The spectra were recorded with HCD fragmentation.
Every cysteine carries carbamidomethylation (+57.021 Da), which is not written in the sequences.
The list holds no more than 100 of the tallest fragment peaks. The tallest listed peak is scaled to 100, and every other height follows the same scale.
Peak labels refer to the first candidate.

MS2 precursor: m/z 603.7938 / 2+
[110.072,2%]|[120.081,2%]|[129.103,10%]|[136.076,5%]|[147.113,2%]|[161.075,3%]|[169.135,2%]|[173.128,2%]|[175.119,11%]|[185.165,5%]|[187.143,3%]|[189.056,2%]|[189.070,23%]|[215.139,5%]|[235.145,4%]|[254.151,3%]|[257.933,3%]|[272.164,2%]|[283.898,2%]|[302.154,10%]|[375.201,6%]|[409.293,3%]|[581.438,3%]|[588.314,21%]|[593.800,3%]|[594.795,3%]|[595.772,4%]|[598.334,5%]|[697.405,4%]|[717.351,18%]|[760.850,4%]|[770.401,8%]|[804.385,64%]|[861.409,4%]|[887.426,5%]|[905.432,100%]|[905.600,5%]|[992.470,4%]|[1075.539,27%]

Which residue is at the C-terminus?
R (arginine).

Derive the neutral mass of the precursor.
1205.573 Da, calculated as (m/z − 1.00728) × 2.

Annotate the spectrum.
161.075 is a2, 175.119 is y1, 187.143 is IT-CO internal, 189.070 is b2, 215.139 is IT internal, 302.154 is b3, 375.201 is y3, 588.314 is y5, 594.795 is precursor-H2O²⁺, 717.351 is y6, 804.385 is y7, 887.426 is y8-H2O, 905.432 is y8, 1075.539 is y10

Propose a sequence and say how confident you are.
MGITSENVAER
Confidence: secure
Not ruled out: none

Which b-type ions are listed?
b2 and b3.

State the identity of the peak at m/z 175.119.
At m/z 175.119 the ion is y1, which denotes the last residue (R), charge 1+.